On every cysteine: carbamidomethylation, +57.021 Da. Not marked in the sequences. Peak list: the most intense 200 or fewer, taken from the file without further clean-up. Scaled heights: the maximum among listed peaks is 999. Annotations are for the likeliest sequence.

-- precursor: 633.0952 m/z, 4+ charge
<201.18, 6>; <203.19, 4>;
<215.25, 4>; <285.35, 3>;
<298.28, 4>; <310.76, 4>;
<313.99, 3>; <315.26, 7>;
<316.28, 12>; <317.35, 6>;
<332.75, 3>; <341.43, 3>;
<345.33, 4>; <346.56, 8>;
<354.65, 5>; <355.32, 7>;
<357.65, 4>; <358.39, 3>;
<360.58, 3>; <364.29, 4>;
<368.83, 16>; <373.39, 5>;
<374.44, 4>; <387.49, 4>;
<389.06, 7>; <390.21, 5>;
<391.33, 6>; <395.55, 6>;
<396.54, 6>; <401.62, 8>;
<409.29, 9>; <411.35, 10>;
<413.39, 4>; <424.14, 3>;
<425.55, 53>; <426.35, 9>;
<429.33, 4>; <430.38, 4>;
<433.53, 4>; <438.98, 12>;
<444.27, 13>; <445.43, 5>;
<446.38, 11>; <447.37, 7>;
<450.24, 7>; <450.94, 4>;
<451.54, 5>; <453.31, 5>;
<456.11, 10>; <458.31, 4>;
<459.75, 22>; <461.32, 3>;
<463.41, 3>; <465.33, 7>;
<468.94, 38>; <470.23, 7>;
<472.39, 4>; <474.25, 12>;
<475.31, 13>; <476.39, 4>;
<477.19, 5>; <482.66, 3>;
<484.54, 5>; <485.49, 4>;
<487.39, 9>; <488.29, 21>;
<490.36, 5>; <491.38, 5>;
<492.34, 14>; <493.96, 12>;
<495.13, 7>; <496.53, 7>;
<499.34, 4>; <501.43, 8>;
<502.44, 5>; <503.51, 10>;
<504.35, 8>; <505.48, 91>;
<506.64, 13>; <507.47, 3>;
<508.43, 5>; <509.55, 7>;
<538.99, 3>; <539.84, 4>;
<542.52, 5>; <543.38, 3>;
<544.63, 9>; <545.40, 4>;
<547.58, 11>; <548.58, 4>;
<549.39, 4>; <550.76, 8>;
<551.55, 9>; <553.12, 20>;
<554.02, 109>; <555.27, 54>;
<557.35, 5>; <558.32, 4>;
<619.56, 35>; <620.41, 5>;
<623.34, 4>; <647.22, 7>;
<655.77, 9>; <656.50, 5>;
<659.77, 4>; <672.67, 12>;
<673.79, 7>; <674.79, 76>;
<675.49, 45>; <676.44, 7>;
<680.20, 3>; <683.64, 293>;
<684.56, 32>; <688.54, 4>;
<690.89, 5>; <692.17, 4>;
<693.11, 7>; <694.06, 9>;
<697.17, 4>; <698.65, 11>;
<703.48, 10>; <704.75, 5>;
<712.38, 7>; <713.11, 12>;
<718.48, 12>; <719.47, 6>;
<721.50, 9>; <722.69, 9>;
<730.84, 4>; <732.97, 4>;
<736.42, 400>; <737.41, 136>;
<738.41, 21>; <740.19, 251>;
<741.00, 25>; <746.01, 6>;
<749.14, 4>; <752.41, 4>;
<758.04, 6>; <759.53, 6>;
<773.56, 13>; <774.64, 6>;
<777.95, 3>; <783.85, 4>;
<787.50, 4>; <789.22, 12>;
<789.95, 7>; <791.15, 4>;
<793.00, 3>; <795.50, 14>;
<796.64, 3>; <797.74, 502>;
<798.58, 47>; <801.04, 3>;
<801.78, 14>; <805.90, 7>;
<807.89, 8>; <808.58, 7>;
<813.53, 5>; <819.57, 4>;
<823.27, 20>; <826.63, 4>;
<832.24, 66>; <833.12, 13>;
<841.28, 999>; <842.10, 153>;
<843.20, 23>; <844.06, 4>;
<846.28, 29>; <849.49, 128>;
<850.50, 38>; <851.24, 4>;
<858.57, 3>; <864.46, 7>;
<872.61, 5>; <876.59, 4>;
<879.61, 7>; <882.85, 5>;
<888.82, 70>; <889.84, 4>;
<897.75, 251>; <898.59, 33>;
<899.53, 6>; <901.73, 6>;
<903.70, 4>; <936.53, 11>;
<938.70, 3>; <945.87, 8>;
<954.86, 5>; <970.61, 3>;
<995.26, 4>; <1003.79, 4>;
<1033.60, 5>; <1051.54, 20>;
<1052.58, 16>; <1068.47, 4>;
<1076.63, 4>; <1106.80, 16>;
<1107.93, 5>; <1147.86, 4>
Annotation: 505.48 = y9^2, 554.02 = y10^2 +P, 619.56 = y11^2 +M, 683.64 = y12^2 +Q, 740.19 = y13^2 +L, 797.74 = y14^2 +D, 841.28 = y15^2 +S, 897.75 = y16^2 +I, 736.42 = b6, 849.49 = b7 +I, 425.55 = b7^2, 468.94 = b8^2 +S, 1051.54 = b9 +D, 737.41 = b6 13C, 850.50 = b7 13C, 1052.58 = b9 13C
Peptide: KTFDMIISDLQMPHVTGIELLK [very high]
Mods: none
Elemental formula: C114H189N27O33S2
Monoisotopic mass: 2528.3383 Da
Precursor error: +5.3 ppm
Explained intensity: 65%
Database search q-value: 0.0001
Order not fixed by the main ion series: K1-I6, H14-K22

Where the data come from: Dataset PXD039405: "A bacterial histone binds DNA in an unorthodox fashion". Protein cleavage by trypsin. The technique used to fragment the peptides was CID. Fragment tolerance: 0.5 m/z.